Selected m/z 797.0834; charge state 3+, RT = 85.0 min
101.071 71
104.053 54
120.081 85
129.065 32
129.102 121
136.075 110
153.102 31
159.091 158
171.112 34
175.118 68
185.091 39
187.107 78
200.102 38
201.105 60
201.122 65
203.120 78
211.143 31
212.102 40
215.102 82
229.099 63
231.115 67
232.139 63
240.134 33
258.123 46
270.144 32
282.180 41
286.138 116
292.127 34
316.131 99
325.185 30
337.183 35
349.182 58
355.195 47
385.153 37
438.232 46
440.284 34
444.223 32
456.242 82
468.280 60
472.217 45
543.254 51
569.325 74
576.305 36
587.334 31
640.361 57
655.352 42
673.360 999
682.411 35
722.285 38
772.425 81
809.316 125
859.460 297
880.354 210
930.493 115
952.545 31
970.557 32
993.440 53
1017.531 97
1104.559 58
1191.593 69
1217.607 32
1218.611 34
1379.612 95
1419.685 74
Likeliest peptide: LSVSSLLAAGAPMSSSASVPNLSSR
P(correct): 0.99
Mods: none
Chemical formula: C100H173N29O36S
Monoisotopic mass: 2388.2319 Da
Matched intensity: 59%
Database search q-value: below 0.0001
Protein match: E3 ubiquitin-protein ligase HECTD1 (HECTD1, Q9ULT8)
Position in protein: 1516-1540
Protein's organism: Homo sapiens
Observed mass: 2388.228 Da
Peak assignments: 673.360 (y6) | 859.460 (y8) | 930.493 (y9) | 316.131 (internal PMS) | 1017.531 (y10) | 456.242 (b5-H2O) | 772.425 (y7) | 187.107 (internal SV) | 569.325 (b6-H2O) | 1419.685 (y14) | 101.071 (internal AG-CO) | 1191.593 (y12) | 175.118 (y1) | 201.122 (b2) | 229.099 (internal PM) | 201.105 (internal PM-CO) | 1104.559 (y11) | 349.182 (y3) | 104.053 (Imm-M) | 355.195 (internal ASVP) | 655.352 (y6-H2O) | 282.180 (b3-H2O) | 212.102 (internal PN) | 200.102 (internal AAG) | 576.305 (y5) | 337.183 (y6²⁺) | 682.411 (b7-H2O) | 129.065 (internal AG) | 970.557 (b11) | 587.334 (b6) | 952.545 (b11-H2O) | 325.185 (internal PNL)

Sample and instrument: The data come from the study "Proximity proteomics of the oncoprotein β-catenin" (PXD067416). The sample was sourced from Homo sapiens. Conditions of this sample: strain: HEK293T; material: cells, streptavidin pull-down of biotinylated proteins; treatment: biotin; dose: 500 µM biotin; time: 3 h biotin labelling; medium: DMEM with 10% fetal bovine serum. Enzymatic digestion was performed using trypsin. Which instrument and fragmentation? LTQ Orbitrap Velos and HCD.